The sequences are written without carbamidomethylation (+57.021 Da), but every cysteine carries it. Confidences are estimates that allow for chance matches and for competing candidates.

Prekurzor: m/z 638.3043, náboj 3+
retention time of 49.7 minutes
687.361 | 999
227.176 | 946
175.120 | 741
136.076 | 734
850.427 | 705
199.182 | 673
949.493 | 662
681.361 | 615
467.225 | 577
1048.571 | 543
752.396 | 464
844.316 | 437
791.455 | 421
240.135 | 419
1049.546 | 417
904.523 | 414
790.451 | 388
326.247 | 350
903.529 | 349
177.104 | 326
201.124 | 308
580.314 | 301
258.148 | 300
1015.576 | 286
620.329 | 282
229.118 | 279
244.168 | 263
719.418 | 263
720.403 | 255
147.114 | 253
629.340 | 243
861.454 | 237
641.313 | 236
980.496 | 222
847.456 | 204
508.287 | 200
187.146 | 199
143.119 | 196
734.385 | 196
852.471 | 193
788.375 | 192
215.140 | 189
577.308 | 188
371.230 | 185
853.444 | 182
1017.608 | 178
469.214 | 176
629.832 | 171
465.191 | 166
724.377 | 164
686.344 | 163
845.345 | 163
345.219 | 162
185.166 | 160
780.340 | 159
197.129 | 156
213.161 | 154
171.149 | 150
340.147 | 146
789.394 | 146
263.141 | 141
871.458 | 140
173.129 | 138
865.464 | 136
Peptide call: GFPGYM(+15.99)YTDLATIYER
Confidence: 90%
Could also be: none
Monoisotopic mass: 1911.8713 Da | Error: +10.3 ppm | Backbone bonds with an ion: 7 of 15 | Precursor neutral mass: 1911.891 Da | Order not shown by the fragments: G1-T8, Y14-E15
Peak labels: 175.120 is y1 | 136.076 is imm. Y | 681.361 is y5 | 467.225 is y3 | 752.396 is y6 | 177.104 is a2 | 580.314 is y4 | 980.496 is y8 | 847.456 is y7-H2O | 734.385 is y6-H2O | 865.464 is y7
Probable co-eluting peptide: LLVVYPWTQR [z=2] - 227.176 is b2 | 326.247 is b3 | 687.361 is y5 | 850.427 is y6 | 949.493 is y7

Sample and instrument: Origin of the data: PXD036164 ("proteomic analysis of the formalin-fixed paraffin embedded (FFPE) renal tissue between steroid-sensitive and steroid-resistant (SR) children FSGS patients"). Biological source: Homo sapiens. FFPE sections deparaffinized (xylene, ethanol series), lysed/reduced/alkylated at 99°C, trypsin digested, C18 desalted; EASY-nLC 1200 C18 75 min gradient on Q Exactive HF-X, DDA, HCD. Recorded for this sample: material: kidney biopsy, formalin-fixed paraffin-embedded; clinical group: focal segmental glomerulosclerosis (children). The proteins were cleaved with trypsin. Ions fragmented via HCD.